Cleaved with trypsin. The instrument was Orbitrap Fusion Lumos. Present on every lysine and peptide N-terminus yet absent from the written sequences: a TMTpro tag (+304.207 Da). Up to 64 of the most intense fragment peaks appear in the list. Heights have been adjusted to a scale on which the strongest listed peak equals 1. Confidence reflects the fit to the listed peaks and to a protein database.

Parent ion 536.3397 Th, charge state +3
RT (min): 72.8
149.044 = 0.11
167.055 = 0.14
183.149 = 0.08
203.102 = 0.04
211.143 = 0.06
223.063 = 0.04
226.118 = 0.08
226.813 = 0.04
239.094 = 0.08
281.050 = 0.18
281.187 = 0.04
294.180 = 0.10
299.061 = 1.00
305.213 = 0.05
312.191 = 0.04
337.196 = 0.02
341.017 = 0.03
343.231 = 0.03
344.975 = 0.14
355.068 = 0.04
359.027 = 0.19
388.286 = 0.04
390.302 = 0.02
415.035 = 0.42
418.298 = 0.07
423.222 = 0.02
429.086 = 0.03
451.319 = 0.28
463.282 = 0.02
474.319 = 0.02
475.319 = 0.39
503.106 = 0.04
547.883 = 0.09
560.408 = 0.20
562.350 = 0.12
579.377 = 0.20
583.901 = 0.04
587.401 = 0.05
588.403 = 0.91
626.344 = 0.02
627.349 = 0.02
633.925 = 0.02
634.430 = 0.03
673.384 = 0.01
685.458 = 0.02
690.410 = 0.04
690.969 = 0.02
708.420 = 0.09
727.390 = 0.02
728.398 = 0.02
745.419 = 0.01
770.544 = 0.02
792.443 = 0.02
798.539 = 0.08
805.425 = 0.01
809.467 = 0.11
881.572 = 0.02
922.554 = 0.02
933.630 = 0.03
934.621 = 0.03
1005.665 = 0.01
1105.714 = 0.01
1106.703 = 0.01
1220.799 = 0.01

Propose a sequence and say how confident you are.
LGIPLTEQK, 0.99

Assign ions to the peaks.
588.403 b3, 475.319 b2, 451.319 y1, 579.377 y2, 560.408 a3, 562.350 y2-NH3, 809.467 y4, 294.180 PLT-H2O internal, 708.420 y3, 183.149 IP-CO internal, 798.539 b5, 418.298 b1, 211.143 IP internal, 305.213 intact tag, 312.191 PLT internal, 690.410 y3-H2O, 770.544 a5, 390.302 a1, 922.554 y5, 881.572 b6-H2O, 792.443 y4-NH3, 685.458 b4

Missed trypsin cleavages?
None.

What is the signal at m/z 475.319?
The peak at m/z 475.319 is the ion b2, which here means the first 2 residues (LG), charge 1+.